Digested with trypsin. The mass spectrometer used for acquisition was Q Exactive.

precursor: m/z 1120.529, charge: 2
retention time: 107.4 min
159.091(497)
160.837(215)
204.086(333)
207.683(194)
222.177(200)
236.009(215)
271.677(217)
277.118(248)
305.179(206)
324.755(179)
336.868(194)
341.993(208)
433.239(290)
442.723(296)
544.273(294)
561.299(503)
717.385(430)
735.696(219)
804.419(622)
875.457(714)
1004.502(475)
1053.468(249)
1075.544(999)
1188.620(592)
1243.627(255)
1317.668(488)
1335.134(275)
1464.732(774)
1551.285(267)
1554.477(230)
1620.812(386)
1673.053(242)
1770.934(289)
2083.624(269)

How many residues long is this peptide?
22 residues in total.

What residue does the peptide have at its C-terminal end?
Lysine (K).

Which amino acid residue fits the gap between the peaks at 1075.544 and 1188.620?
A residue mass of 113.084, that of leucine or isoleucine (L/I), matches the observed gap of 113.076.

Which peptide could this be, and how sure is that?
WSSDGSGVFEIAEASGVQQGTK (almost certain)

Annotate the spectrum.
305.179 -> y3; 433.239 -> y4; 561.299 -> y5; 717.385 -> y7; 804.419 -> y8; 875.457 -> y9; 1004.502 -> y10; 1075.544 -> y11; 1188.620 -> y12; 1317.668 -> y13; 1464.732 -> y14; 1620.812 -> y16; 544.273 -> y5-NH3; 277.118 -> internal FE; 159.091 -> imm W